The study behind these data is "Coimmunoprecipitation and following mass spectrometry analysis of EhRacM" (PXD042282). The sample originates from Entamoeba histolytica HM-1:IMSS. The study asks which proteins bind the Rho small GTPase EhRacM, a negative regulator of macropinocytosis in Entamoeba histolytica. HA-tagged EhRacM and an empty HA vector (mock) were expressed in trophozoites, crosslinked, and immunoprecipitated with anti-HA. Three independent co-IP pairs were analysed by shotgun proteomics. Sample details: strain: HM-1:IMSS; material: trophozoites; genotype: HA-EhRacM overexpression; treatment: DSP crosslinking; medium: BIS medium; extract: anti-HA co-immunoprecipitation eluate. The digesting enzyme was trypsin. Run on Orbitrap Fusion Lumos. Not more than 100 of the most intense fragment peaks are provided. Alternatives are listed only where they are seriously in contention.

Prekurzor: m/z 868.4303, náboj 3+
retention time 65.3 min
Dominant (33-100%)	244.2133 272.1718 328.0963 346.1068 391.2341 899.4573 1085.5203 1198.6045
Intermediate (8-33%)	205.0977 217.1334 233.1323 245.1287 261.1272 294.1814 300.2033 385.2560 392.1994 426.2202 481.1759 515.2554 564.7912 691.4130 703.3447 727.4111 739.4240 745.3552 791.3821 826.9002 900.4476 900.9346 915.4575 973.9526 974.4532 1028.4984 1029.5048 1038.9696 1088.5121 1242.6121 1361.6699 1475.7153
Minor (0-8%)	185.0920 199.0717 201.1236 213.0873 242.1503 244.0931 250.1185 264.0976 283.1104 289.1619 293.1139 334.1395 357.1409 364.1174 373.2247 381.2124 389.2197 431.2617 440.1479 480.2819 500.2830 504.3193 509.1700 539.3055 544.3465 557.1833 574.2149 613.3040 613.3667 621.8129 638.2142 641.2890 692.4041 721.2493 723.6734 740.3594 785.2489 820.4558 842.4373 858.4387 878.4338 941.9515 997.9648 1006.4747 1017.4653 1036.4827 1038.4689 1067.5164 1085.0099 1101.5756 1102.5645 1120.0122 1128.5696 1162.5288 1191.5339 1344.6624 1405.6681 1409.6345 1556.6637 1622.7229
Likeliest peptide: M(ox)IKPGSDIGNVNYLGEGDNIDIPR
ID confidence: 99%
Modified residues: oxidation on M1 | Precursor error: -0.2 ppm | Cleavages seen: 18 of 23 | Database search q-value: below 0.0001 | Measured neutral mass: 2602.269 Da
Identified fragments:
a2 233.1323
internal GEG 244.0931
b2 261.1272
y2 272.1718
internal PGSD 357.1409
y3 385.2560
b3 389.2197
y4 500.2830
b10^2+ 515.2554
b11^2+ 564.7912
b6-NH3 613.3040
y5 613.3667
b12^2+ 621.8129
b13^2+ 703.3447
y6 727.4111
b7 745.3552
y7 842.4373
b8 858.4387
y8 899.4573
b9 915.4575
y9 1028.4984
b10 1029.5048
y10-H2O 1067.5164
y10 1085.5203
b11 1128.5696
y11 1198.6045
b12 1242.6121
y12 1361.6699
b13 1405.6681
y13 1475.7153